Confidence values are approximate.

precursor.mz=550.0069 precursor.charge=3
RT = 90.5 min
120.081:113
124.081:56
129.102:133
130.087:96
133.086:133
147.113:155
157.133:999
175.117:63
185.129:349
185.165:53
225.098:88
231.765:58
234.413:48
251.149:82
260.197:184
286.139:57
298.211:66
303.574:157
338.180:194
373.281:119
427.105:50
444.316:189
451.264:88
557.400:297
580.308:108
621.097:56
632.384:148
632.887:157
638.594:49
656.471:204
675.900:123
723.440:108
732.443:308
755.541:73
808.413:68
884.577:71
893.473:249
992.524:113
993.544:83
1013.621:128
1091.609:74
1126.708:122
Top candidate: ALLSHLEEVVLALLK [more likely than not, 75%]
Neutral mass: 1646.999 Da
Marked peaks:
y1-H2O 129.102
y1-NH3 130.087
y1 147.113
a2 157.133
b2 185.129
int(SH) 225.098
int(HL) 251.149
y2 260.197
b3 298.211
int(LSH) 338.180
y3 373.281
y4 444.316
int(LLSH) 451.264
y5 557.400
y11 2+ 632.384
y11 2+ isotope 632.887
y6 656.471
y12 2+ 675.900
y13-H2O 2+ 723.440
y13 2+ 732.443
y7 755.541
y8 884.577
b8 893.473
b9 992.524
y9 1013.621
b10 1091.609
y10 1126.708

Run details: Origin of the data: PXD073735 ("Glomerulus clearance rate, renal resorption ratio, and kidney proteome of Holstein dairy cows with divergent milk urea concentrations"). In terms of species, the sample is from Bos taurus. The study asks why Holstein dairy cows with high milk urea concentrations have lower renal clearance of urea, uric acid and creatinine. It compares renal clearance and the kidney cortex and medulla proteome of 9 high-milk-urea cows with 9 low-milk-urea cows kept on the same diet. Experimental condition: strain: German Holstein; material: kidney cortex and medulla; medium: total mixed ration, 15% crude protein. The proteins were cleaved with trypsin. Instrument used: Q Exactive HF.